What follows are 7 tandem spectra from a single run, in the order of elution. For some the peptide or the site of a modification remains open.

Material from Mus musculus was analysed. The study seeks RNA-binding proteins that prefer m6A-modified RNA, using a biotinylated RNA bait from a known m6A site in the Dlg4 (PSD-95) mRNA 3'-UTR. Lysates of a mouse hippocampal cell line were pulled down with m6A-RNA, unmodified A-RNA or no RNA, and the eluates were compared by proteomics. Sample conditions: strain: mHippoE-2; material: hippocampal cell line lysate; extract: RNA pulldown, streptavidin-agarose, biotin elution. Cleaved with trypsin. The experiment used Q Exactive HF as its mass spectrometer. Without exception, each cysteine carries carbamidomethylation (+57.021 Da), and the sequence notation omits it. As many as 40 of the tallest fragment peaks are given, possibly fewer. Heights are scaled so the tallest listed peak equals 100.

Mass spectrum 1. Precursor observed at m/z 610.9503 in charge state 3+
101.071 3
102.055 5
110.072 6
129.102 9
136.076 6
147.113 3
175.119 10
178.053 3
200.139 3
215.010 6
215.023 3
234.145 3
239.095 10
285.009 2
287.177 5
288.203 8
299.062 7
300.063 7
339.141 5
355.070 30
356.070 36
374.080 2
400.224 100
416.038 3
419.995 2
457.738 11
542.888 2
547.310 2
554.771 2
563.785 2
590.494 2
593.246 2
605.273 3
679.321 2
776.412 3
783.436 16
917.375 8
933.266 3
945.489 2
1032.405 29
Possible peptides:
1) RQEEVCDDPEELRR, probability 90%
Species: Mus musculus
Annotation:
y(1) +R	175.119
y(4)^2+ +ELR	287.177
y(6)^2+ +PE	400.224
y(7)^2+ +D	457.738
b(7)	917.375
b(8) +D	1032.405
prec-NH3^3+	605.273
imm Q	101.071
imm E	102.055

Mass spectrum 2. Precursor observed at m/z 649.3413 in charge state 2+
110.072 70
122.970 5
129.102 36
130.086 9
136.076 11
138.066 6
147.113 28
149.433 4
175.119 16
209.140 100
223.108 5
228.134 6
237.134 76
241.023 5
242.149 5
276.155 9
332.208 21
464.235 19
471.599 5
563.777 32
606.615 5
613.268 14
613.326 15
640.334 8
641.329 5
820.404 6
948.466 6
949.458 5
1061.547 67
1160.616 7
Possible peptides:
1) HVLQNLETSEK, probability 99%
Species: Mus musculus
Annotation:
y(1) +K	147.113
y(2) +E	276.155
y(4) +TS	464.235
y(7) +NLE	820.404
y(8) +Q	948.466
y(9) +L	1061.547
y(10) +V	1160.616
b(2) +HV	237.134
y(1)-H2O	129.102
y(1)-NH3	130.086
b(3)-H2O	332.208
a(2)	209.140
prec-H2O^2+	640.334
int NL	228.134
int LQ	242.149
imm H	110.072

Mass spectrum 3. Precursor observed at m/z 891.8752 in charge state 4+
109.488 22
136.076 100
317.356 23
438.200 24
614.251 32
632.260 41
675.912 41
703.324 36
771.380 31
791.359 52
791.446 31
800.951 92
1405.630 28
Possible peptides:
1) QGSGSSQPM(ox)EVQEGYGFGSDDPYSSAEPHVSGM(ox)K, probability 60%
2) anything else, probability 40%
Annotation:
y(4)	438.200
y(7) +PHV	771.380
y(13)	1405.630
y(13)^2+	703.324
b(7)	632.260
b(7)-H2O	614.251
imm Y	136.076

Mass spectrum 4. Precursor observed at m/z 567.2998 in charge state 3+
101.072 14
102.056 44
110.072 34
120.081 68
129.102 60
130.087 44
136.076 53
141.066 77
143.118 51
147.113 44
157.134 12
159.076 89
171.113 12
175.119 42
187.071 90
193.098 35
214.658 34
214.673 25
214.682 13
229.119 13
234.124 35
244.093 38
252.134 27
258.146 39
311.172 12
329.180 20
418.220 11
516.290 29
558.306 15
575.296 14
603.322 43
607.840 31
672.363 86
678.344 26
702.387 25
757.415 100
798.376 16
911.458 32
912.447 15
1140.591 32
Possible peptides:
1) GEGIEVLDRDIEVQK, probability 90%
Species: Mus musculus
Annotation:
y(1) +K	147.113
y(9)^2+	558.306
y(10)^2+ +V	607.840
y(11)^2+ +E	672.363
y(13)^2+ +GI	757.415
b(2) +GE	187.071
b(3) +G	244.093
y(1)-H2O	129.102
y(1)-NH3	130.087
y(2)-NH3	258.146
a(2)	159.076
imm Q	101.072
imm E	102.056

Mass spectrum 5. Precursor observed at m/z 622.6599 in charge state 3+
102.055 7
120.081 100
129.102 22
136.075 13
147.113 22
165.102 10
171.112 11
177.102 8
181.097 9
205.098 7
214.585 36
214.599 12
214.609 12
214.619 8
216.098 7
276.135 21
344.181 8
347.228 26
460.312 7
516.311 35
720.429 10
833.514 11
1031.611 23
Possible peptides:
1) FQNTEAGSPTIM(ox)LLSLK, probability 90%
Species: Mus musculus
Annotation:
y(1) +K	147.113
y(3) +SL	347.228
y(4) +L	460.312
y(6) +M(ox)L	720.429
y(7) +I	833.514
y(9) +PT	1031.611
y(9)^2+	516.311
b(2) +FQ	276.135
y(1)-H2O	129.102
int NT	216.098
imm E	102.055
imm F	120.081

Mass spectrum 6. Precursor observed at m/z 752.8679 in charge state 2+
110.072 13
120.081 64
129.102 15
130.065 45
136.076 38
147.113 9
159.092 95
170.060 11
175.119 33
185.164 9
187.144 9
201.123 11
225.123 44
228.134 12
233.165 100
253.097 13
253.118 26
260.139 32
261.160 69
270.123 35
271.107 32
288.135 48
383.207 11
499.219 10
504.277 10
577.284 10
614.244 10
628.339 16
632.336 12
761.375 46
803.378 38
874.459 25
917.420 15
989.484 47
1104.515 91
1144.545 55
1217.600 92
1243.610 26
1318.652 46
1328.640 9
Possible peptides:
1) WTIDDIEQSLER, probability 99%
Species: Mus musculus
Annotation:
y(1) +R	175.119
y(4) +SLE	504.277
y(5) +Q	632.336
y(6) +E	761.375
y(7) +I	874.459
y(8) +D	989.484
y(9) +D	1104.515
y(10) +I	1217.600
y(11) +T	1318.652
b(2) +WT	288.135
b(2)-H2O	270.123
b(3)-H2O	383.207
a(2)	260.139
int SL	201.123
imm W	159.092

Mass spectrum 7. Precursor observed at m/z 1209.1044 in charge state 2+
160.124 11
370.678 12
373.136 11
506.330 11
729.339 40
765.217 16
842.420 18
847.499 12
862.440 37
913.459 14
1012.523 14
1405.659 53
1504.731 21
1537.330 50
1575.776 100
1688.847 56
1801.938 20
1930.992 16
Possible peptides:
1) DKDQEIIAVDEWIVFQSPER, probability 90%
Species: Mus musculus
Annotation:
y(7)	862.440
y(11)	1405.659
y(12) +V	1504.731
y(13) +A	1575.776
y(14) +I	1688.847
y(15) +I	1801.938
y(16) +E	1930.992
b(6)	729.339
b(7) +I	842.420
b(8) +A	913.459
b(9) +V	1012.523
int DQE	373.136